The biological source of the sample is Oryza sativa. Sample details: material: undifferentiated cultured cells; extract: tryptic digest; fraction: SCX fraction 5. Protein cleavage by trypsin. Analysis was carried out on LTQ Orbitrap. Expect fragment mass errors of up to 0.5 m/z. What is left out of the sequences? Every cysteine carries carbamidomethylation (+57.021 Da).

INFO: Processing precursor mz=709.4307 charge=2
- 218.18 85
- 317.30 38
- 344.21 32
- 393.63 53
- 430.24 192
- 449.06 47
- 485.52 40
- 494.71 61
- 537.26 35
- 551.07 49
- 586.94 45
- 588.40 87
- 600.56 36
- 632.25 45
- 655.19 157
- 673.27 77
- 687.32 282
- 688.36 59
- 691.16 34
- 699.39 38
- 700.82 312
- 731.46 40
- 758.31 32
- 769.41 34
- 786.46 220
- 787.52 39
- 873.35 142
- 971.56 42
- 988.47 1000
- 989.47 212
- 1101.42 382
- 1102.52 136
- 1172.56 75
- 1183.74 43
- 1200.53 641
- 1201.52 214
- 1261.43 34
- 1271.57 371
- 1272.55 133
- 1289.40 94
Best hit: RAVNFVVSDLVAK, probability 0.99
Modifications: none
Error: +26.7 ppm
Matched intensity: 88%
Backbone bonds with an ion: 8 of 12
Protein's organism: Oryza sativa
Stretches of unproven order: R1-F5
Peak assignments: [(218.18, "y2"), (317.30, "y3"), (430.24, "y4"), (632.25, "y6"), (731.46, "y7"), (588.40, "b5"), (687.32, "b6"), (344.21, "b6++"), (786.46, "b7"), (393.63, "b7++"), (873.35, "b8"), (988.47, "b9"), (494.71, "b9++"), (1101.42, "b10"), (1200.53, "b11"), (1271.57, "b12"), (537.26, "y10-H2O++"), (586.94, "y11-H2O++"), (769.41, "b7-NH3"), (971.56, "b9-NH3"), (1183.74, "b11-NH3"), (758.31, "a7"), (700.82, "precursor-H2O++"), (688.36, "b6 iso1"), (787.52, "b7 iso1"), (989.47, "b9 iso1"), (1102.52, "b10 iso1"), (1201.52, "b11 iso1"), (1272.55, "b12 iso1")]